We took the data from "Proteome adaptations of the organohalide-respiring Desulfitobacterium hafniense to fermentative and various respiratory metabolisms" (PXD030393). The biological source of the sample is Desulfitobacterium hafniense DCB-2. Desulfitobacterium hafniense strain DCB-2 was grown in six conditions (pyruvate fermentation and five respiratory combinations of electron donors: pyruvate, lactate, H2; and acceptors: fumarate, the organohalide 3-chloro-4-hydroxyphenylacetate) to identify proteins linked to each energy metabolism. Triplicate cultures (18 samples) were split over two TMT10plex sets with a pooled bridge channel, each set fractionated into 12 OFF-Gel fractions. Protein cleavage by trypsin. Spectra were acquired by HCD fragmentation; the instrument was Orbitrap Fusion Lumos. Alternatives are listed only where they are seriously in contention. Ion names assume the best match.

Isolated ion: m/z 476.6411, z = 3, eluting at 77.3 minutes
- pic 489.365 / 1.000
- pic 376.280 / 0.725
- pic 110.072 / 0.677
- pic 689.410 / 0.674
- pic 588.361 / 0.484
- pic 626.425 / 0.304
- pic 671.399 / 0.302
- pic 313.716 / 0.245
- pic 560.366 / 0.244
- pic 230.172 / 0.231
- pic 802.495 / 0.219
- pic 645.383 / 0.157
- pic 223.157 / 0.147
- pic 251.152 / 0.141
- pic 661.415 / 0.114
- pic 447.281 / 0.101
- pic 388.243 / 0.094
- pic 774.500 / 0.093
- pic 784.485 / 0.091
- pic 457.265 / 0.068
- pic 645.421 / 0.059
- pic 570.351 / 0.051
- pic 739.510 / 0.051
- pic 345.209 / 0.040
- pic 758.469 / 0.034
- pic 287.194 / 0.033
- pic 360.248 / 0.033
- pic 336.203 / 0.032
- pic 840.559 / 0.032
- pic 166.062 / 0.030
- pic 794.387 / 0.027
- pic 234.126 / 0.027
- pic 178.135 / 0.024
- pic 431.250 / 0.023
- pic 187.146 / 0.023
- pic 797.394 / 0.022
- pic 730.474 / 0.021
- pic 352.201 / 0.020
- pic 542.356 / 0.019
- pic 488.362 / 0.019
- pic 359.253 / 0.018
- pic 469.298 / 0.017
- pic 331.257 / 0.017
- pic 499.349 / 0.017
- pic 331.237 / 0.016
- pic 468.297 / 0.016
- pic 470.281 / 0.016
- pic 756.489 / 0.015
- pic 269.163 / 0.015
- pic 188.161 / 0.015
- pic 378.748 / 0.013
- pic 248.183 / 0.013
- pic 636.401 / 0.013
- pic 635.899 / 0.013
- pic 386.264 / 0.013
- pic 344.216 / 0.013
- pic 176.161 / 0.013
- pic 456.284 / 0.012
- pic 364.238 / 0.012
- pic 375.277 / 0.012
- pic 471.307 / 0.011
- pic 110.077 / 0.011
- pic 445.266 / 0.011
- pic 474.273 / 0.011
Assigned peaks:
m/z 376.280: y1+ +K(tmt)
m/z 489.365: y2+ +L
m/z 626.425: y3+ +H
m/z 313.716: y3++
m/z 739.510: y4+ +L
m/z 840.559: y5+ +T
m/z 287.194: b1+ +(tmt)-G
m/z 388.243: b2+ +T
m/z 588.361: b4+ +SI
m/z 689.410: b5+ +T
m/z 802.495: b6+ +L
m/z 470.281: b7++ +H
m/z 359.253: y1-NH3+
m/z 457.265: b3-H2O+
m/z 570.351: b4-H2O+
m/z 671.399: b5-H2O+
m/z 784.485: b6-H2O+
m/z 360.248: a2+
m/z 447.281: a3+
m/z 560.366: a4+
m/z 661.415: a5+
m/z 774.500: a6+
m/z 223.157: int. LH-CO
m/z 251.152: int. LH
m/z 352.201: int. TLH
m/z 364.238: int. LHL
m/z 110.072: imm H
m/z 230.172: cleaved tag
What it could be:
* (tmt)-GTSITLHLK(tmt) | high, 99%
Mods: a TMT 6/10/11-plex tag on the N-terminus and a TMT 6/10/11-plex tag on K9
Elemental formula: C59[13C]8H116N14[15N]2O17
Calculated mass: 1426.8913 Da
Precursor error: +7.1 ppm
Bonds covered: 7 of 8
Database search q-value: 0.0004
Protein: Chaperone protein HtpG (htpG, Q24VT7)
Location: 173-181
Protein's organism: Desulfitobacterium hafniense
Order not fixed by the main ion series: S3-I4